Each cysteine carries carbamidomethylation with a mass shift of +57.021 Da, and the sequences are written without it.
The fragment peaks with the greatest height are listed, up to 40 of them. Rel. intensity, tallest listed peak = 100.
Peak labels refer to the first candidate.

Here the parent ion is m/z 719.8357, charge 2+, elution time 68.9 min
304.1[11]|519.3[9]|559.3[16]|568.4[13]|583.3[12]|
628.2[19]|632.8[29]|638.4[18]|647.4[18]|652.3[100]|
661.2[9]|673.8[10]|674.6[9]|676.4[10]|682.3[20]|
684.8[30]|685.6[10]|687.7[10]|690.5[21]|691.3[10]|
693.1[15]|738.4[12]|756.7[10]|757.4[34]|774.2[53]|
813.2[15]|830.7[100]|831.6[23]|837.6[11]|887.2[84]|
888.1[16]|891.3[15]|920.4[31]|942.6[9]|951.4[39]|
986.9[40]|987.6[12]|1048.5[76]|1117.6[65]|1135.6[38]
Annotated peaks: 1048.5 b8, 1117.6 b9-H2O, 1135.6 b9, 757.4 b6, 920.4 b7, 682.3 y5, 628.2 b5, 568.4 b9++, 304.1 y2, 519.3 y4
Shortlist: {"[Formyl]-SLHYVEYQSWV": 0.40, "S[Formyl]LHYVEYQSWV": 0.25}
Positional isomers that this scan does not fully resolve.
Neutral mass: 1437.657 Da

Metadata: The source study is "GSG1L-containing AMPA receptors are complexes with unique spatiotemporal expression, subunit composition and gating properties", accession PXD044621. The analysed material came from Rattus norvegicus. Digestion was done with trypsin. Spectra were acquired on LTQ Orbitrap Elite. MS2 resolution: low (0.5 m/z tolerance).